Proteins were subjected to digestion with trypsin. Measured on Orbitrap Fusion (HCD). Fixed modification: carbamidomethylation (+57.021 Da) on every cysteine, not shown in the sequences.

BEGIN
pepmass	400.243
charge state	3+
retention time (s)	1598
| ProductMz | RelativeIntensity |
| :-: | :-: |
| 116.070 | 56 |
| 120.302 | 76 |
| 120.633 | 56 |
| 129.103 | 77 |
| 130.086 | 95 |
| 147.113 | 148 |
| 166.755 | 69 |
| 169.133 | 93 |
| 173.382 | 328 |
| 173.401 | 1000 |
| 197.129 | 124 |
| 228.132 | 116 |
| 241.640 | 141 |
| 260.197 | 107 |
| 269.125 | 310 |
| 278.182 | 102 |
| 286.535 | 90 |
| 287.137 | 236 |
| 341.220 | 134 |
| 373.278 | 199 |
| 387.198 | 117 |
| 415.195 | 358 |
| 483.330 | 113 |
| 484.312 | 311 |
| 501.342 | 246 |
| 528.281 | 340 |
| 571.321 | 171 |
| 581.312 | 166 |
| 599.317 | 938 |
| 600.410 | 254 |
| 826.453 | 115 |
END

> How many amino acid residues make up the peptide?
10 residues in total.

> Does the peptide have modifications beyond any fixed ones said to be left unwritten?
Yes. Modification(s): deamidation on Q3.

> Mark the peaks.
y1+ +K = 147.113, y2+ +L = 260.197, y3+ +I = 373.278, y4+ +Q = 501.342, y5+ +V = 600.410, b3+ +ERQ[Deamidated] = 415.195, b4+ +I = 528.281, b5+ +A = 599.317, b7+ +VQ = 826.453, y1-H2O+ = 129.103, y1-NH3+ = 130.086, y4-H2O+ = 483.330, y4-NH3+ = 484.312, b2-NH3+ = 269.125, b5-H2O+ = 581.312, a3+ = 387.198, a5+ = 571.321, int VQI = 341.220

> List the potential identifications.
ERQ[Deamidated]IAVQILK
Confidence: 0.85
Next best: ER[Deamidated]QIAVQILK [0.05]
Same sequence; the site is what is uncertain.

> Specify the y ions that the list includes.
y1, y2, y3, y4 and y5.

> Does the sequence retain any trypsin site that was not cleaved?
1 missed: after R2.